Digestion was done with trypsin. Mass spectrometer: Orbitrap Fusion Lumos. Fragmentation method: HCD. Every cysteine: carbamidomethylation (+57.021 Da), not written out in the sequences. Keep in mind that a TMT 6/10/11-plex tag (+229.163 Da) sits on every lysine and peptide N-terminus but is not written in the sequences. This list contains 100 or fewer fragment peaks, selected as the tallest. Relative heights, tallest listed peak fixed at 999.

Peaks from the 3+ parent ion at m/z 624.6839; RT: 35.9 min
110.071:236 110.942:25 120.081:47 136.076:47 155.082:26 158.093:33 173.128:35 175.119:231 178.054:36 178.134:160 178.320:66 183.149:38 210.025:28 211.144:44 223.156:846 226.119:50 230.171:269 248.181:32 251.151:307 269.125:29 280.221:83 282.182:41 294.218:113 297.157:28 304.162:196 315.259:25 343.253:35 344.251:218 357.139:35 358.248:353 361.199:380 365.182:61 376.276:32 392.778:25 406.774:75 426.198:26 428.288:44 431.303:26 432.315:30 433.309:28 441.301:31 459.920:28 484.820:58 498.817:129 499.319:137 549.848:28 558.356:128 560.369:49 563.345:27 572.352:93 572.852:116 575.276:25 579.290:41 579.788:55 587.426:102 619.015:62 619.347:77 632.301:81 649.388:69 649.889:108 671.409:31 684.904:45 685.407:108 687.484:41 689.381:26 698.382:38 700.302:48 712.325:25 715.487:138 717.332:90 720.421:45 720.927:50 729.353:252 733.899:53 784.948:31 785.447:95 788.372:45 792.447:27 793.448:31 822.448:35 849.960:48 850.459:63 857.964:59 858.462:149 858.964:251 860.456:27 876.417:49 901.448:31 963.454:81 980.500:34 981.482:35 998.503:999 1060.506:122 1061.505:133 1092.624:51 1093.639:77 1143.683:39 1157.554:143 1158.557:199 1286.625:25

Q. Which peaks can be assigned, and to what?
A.
| m/z | ion |
|---|---|
| 358.248 | b2++ |
| 230.171 | intact tag |
| 729.353 | y7 |
| 175.119 | y1 |
| 1158.557 | y11 isotope |
| 304.162 | y2 |
| 1157.554 | y11 |
| 715.487 | b2 |
| 499.319 | b5++ isotope |
| 1061.505 | y10 isotope |
| 498.817 | b5++ |
| 1060.506 | y10 |
| 572.852 | b6++ isotope |
| 294.218 | b1++ |
| 649.889 | b8++ isotope |
| 587.426 | b1 |
| 572.352 | b6++ |
| 963.454 | y9 |
| 632.301 | y6 |
| 619.347 | parent-NH3+++ isotope |
| 406.774 | b3++ |
| 649.388 | b8++ |
| 619.015 | parent-NH3+++ |
| 365.182 | y7++ |
| 579.788 | y11++ isotope |
| 226.119 | internal PGA |
| 720.927 | b10++ isotope |
| 876.417 | y8 |
| 120.081 | Imm-F |
| 720.421 | b10++ |
| 684.904 | b9++ |
| 579.290 | y11++ |
| 687.484 | a2 |
| 1143.683 | b6 |
| 158.093 | y1-NH3 |
| 784.948 | b11++ |
| 297.157 | internal PGAA |
| 563.345 | b6-H2O++ |
| 426.198 | internal PGAAE |
| 712.325 | y7-NH3 |
| 575.276 | y5 |

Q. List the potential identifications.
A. KQPPSFPGAAEER
Est. probability: 99%